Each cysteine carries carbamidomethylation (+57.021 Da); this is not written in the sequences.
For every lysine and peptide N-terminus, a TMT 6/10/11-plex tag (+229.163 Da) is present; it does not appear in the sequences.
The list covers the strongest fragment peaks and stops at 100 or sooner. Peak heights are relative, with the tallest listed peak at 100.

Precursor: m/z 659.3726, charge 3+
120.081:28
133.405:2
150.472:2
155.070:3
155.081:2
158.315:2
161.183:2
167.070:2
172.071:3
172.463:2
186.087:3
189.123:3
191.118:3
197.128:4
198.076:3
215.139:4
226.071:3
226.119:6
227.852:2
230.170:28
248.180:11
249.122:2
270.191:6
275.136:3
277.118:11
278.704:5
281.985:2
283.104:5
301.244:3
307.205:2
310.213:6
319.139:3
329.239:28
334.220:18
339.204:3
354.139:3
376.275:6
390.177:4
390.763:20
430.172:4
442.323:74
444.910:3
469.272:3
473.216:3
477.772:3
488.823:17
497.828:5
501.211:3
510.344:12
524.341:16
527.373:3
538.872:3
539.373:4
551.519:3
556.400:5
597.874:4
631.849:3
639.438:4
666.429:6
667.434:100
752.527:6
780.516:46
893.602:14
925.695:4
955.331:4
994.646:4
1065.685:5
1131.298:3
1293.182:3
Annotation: 189.12 [y2], 329.24 [b1], 442.32 [b2], 539.37 [b3], 667.43 [b4], 780.52 [b5], 893.60 [b6], 994.65 [b7], 1065.69 [b8], 301.24 [a1], 639.44 [a4], 752.53 [a5], 172.07 [GN internal], 186.09 [NA internal], 197.13 [LT-H2O internal], 215.14 [LT internal], 226.12 [PQ internal], 249.12 [FE-CO internal], 277.12 [FE internal], 319.14 [FGN internal], 339.20 [LPQ internal], 390.18 [FGNA internal], 120.08 [imm(F)], 230.17 [intact tag]
Sequences that fit:
* VLPQLLTAFEFGNAGAV, probability 99%
Mods: only the fixed ones | Theoretical neutral mass: 1975.0982 Da | Share of listed intensity explained: 63% | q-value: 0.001 | Specificity: one end was not made by the enzyme | Stretches of unproven order: F9-G15, A16-V17

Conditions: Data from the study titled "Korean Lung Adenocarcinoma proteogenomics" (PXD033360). organism=Homo sapiens. Recorded for this sample: material: lung tissue; clinical group: never-smoker lung adenocarcinoma without EGFR or ALK alteration; extract: tryptic peptides, high-pH reversed-phase fraction, global proteome; fraction: 2. For digestion, trypsin was used. Setup: Q Exactive, HCD.